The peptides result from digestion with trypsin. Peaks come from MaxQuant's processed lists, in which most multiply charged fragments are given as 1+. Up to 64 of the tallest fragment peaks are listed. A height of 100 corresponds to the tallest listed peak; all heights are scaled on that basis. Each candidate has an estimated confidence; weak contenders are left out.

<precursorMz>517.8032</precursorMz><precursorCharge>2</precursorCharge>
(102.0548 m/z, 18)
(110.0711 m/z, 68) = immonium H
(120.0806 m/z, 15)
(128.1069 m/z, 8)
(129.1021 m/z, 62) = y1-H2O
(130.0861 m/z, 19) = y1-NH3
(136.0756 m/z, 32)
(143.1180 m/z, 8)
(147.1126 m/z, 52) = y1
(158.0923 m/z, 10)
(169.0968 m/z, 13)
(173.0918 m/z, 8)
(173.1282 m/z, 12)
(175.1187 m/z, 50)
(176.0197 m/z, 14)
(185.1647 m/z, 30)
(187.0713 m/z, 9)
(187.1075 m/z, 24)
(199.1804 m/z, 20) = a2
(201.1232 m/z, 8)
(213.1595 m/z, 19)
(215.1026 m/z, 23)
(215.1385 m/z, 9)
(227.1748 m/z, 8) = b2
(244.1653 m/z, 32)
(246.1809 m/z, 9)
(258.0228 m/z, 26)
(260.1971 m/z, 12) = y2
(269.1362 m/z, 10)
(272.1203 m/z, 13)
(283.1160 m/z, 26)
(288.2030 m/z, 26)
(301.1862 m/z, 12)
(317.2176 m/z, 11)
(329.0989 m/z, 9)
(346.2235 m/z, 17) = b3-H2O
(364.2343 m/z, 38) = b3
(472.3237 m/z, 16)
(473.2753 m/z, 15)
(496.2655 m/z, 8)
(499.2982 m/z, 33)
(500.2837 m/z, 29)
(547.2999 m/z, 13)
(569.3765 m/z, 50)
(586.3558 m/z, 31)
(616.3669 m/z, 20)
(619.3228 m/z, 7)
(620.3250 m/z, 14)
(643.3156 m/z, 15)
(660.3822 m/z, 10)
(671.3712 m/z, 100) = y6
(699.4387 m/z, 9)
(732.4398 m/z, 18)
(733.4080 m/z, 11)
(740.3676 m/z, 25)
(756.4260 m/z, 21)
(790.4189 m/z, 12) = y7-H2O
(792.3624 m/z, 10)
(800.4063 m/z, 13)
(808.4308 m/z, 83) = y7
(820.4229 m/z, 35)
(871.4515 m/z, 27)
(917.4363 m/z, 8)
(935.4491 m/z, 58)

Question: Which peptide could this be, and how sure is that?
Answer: LLHPDAQLK
ID confidence: very likely
Lower-ranked matches: nothing close